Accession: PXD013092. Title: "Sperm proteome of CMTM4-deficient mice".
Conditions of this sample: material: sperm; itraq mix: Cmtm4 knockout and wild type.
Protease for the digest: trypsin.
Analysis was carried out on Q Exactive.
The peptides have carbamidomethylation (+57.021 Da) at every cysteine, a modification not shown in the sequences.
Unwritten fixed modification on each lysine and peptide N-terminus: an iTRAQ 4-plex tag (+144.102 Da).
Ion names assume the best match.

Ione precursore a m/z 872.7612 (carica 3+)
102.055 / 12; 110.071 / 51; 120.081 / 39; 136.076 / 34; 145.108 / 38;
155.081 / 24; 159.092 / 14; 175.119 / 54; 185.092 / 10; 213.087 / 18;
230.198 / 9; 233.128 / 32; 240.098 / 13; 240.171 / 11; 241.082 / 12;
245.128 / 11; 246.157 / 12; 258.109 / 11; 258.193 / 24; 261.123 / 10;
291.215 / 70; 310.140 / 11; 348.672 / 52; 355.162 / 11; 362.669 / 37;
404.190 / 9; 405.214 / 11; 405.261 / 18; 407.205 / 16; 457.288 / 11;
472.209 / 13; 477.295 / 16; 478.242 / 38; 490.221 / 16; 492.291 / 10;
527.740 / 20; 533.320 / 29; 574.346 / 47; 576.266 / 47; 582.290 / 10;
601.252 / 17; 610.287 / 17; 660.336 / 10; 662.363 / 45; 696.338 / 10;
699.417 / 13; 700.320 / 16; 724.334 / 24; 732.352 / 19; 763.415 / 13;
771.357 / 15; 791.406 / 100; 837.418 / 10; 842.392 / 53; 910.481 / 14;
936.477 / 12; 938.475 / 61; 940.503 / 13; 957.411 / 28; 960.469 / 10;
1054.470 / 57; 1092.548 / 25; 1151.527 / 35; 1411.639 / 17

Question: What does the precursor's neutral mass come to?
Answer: 2615.262 Da, obtained as 3 × (m/z − 1.00728).

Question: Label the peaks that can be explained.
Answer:
E immonium	102.055
H immonium	110.071
F immonium	120.081
Y immonium	136.076
whole tag	145.108
internal PG	155.081
y1	175.119
internal PD-CO	185.092
internal PD	213.087
a1	230.198
internal PY-CO	233.128
internal QE-H2O	240.098
internal FP	245.128
internal QE	258.109
b1	258.193
internal PY	261.123
internal PPD	310.140
internal PDAA	355.162
b2	405.261
y3	472.209
y9++	527.740
b3	533.320
y10++	576.266
y4	601.252
b4	662.363
y5	700.320
a5	763.415
y6	771.357
b5	791.406
y7	842.392
a6	910.481
b6	938.475
y9	1054.470
b8	1092.548
y10	1151.527
y12	1411.639

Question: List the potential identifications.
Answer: LFQEEFPGIPYPPDAAVECHR
Posterior probability: 99%

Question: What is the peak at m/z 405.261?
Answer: The ion at m/z 405.261 is b2, corresponding to the first 2 residues (LF), charge 1+.

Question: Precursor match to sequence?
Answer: Calculation gives m/z 872.7606, hence an error of +0.7 ppm.